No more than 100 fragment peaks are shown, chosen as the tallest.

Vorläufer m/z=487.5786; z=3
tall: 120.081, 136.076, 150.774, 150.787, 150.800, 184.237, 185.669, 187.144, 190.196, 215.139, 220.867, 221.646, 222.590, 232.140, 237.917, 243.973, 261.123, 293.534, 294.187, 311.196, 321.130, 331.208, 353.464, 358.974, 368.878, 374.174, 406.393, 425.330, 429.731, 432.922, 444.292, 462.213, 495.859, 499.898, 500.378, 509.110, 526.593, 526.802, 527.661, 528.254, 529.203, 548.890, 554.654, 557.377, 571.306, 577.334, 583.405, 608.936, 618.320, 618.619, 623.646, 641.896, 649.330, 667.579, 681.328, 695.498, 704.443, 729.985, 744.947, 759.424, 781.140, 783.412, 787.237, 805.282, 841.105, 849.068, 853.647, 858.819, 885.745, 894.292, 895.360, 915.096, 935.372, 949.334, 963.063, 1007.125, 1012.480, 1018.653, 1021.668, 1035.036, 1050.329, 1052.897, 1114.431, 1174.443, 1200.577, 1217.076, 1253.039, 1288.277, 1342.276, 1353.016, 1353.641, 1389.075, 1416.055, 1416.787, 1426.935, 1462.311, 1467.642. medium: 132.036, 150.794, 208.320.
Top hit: VM[Oxidation]EDHEFILVGR 90%
Mods: oxidation on M2
Formula: C64H101N17O20S
Explained intensity: 12%
Backbone bonds with an ion: 6 of 11
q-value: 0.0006
Observed mass: 1459.714 Da
Residues the ladder does not order: M2-E6, G11-R12
Assignments: y2 232.140; y3 331.208; y4 444.292; y5 557.377; y6 704.443; y11^2 681.328; y11-CH4SO^2 649.330; imm(F) 120.081

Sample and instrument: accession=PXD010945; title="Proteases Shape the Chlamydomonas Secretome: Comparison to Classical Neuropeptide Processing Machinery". Sample organism: Chlamydomonas reinhardtii. Experimental condition: material: soluble secretome of mating gametes; extract: SDS-PAGE gel slice, tryptic digest. Digestion: trypsin. Spectra from Orbitrap Fusion.